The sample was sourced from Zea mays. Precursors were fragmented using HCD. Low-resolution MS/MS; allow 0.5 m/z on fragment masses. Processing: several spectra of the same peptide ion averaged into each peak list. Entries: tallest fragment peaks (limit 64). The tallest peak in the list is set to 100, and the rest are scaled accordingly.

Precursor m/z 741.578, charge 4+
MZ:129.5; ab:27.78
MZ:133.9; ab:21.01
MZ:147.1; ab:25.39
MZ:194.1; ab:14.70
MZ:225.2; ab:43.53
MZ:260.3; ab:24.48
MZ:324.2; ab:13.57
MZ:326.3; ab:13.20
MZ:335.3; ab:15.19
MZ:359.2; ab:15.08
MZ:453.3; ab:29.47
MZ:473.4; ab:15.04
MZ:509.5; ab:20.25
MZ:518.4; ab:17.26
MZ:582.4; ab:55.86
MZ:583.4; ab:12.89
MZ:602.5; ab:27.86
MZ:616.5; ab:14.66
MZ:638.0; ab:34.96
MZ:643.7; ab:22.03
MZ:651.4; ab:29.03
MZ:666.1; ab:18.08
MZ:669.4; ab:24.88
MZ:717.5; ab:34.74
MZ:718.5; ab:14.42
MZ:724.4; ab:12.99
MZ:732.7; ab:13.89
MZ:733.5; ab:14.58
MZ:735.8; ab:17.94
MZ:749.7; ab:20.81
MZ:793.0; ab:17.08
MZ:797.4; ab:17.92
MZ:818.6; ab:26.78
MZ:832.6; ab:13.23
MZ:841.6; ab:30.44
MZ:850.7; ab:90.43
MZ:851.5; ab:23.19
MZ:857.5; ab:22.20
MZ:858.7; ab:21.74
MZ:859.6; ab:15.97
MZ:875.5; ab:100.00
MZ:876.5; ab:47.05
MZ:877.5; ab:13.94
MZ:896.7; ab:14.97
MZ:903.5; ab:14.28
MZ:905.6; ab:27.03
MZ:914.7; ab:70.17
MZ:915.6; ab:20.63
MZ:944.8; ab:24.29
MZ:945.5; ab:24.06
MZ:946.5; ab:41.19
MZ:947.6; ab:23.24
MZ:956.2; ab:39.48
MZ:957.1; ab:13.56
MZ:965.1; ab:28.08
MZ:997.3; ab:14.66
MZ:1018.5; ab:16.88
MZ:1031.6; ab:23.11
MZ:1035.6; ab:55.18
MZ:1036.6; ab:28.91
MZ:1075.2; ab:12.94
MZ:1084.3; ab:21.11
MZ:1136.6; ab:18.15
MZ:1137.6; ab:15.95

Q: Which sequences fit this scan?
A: {"HSVEESQSSSDRPASDQTC(+57.02)GTDENVLK": "99%"}

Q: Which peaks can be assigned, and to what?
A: 875.5 is y8, 850.7 is b16++, 914.7 is b17++, 582.4 is b5, 1035.6 is y9, 876.5 is y8 13C, 225.2 is b2, 956.2 is b18-H2O++, 717.5 is y6, 841.6 is b16-H2O++, 453.3 is b4, 651.4 is b6-H2O, 1036.6 is y9 13C, 965.1 is b18++, 602.5 is y5, 905.6 is b17-H2O++, 818.6 is y7, 147.1 is y1, 669.4 is b6, 260.3 is y2, 857.5 is y8-H2O, 1084.3 is y20++, 749.7 is b14++, 1136.6 is y10, 797.4 is b7, 518.4 is y9++, 793.0 is b15++, 1018.5 is y9-NH3, 1137.6 is y10 13C, 335.3 is b6++, 359.2 is y3 or y6++, 473.4 is y4, 997.3 is y18++, 718.5 is y6 13C, 324.2 is b3, 583.4 is b5 13C

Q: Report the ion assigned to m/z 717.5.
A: m/z 717.5 = y6; the last 6 residues (DENVLK), charge 1+.

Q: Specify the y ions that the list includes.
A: y1, y2, y4, y5, y6, y7, y8, y9, y10, y18 and y20.